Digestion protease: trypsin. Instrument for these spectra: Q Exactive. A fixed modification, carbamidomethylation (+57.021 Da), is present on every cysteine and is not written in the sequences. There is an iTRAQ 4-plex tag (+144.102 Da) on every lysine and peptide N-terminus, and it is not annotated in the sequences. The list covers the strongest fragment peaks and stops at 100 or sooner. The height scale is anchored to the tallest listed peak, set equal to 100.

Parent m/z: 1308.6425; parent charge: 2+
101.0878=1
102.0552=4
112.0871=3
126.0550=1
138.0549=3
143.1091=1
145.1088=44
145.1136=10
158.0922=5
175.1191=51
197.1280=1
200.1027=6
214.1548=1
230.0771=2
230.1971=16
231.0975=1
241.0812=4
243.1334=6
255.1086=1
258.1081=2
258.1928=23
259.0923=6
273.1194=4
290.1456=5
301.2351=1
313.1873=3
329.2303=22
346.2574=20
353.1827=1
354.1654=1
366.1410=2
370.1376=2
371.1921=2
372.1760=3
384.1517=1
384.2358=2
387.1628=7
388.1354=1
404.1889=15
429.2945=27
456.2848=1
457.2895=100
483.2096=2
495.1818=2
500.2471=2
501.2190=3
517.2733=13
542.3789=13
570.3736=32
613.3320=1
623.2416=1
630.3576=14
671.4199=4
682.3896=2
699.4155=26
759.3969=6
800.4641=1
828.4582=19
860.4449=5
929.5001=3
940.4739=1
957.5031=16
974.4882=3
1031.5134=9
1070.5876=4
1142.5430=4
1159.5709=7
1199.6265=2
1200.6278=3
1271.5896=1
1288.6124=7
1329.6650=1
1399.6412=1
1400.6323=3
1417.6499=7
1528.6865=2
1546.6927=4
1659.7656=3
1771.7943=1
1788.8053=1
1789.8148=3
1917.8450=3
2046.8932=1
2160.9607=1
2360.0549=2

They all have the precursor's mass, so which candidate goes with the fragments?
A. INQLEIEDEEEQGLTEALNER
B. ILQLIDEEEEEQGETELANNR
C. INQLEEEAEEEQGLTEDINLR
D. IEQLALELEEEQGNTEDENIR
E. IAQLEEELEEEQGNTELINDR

IAQLEEELEEEQGNTELINDR, listed as E. Ion matches (b and y): 2 for A, 2 for B, 5 for C, 4 for D and 24 for E.

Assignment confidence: 0.99
Annotated peaks: 102.0552: imm(E), 112.0871: imm(R-NH3), 145.1088: intact tag, 158.0922: y(1)-NH3, 175.1191: y(1), 200.1027: AQ internal, 230.0771: ND internal, 230.1971: a(1), 231.0975: TE internal, 241.0812: EE-H2O internal, 243.1334: LE internal, 258.1081: EQ internal, 258.1928: b(1), 259.0923: EE internal, 273.1194: y(2)-NH3, 290.1456: y(2), 301.2351: a(2), 313.1873: AQL internal, 329.2303: b(2), 353.1827: QLE-H2O internal, 354.1654: LEE-H2O internal, 371.1921: QLE internal, 372.1760: LEE internal, 387.1628: y(3)-NH3, 388.1354: EEE internal, 404.1889: y(3), 429.2945: a(3), 457.2895: b(3), 500.2471: y(4)-NH3, 501.2190: LEEE internal, 517.2733: y(4), 542.3789: a(4), 570.3736: b(4), 613.3320: y(5)-NH3, 630.3576: y(5), 671.4199: a(5), 682.3896: b(5)-NH3, 699.4155: b(5), 759.3969: y(6), 800.4641: a(6), 828.4582: b(6), 860.4449: y(7), 929.5001: a(7), 940.4739: b(7)-NH3, 957.5031: b(7), 974.4882: y(8), 1031.5134: y(9), 1070.5876: b(8), 1142.5430: y(10)-NH3, 1159.5709: y(10), 1199.6265: b(9), 1200.6278: b(9) isotope, 1271.5896: y(11)-NH3, 1288.6124: y(11), 1399.6412: y(12)-H2O, 1400.6323: y(12)-NH3, 1417.6499: y(12), 1528.6865: y(13)-H2O, 1546.6927: y(13), 1659.7656: y(14), 1771.7943: y(15)-NH3, 2046.8932: y(17)